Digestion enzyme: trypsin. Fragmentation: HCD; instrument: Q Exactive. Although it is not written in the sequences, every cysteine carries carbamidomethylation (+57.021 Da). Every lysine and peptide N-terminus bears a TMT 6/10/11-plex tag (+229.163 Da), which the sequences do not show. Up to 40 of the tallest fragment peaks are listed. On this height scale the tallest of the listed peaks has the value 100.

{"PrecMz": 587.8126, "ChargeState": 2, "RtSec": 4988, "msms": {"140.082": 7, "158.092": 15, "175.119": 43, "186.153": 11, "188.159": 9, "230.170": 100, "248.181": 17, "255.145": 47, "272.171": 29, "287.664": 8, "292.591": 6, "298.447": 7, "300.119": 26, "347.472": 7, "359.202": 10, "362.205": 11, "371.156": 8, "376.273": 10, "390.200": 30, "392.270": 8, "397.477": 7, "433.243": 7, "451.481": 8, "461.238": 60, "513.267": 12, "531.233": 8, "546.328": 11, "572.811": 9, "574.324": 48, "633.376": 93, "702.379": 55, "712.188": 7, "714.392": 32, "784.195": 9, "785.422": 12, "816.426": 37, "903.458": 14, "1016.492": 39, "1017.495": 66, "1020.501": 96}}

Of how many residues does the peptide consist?
It contains 8 residues.

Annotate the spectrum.
158.092 (y(1)-NH3), 175.119 (y(1)), 230.170 (cleaved tag), 255.145 (y(2)-NH3), 272.171 (y(2)), 359.202 (y(3)), 362.205 (a(1)), 390.200 (b(1)), 433.243 (a(2)), 461.238 (b(2)), 546.328 (a(3)), 574.324 (b(3)), 702.379 (b(4)), 714.392 (y(6)), 785.422 (y(7)), 816.426 (b(5)), 903.458 (b(6))

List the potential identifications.
CALQNSPR
Confidence: firm, 99%

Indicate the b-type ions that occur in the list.
b1, b2, b3, b4, b5 and b6.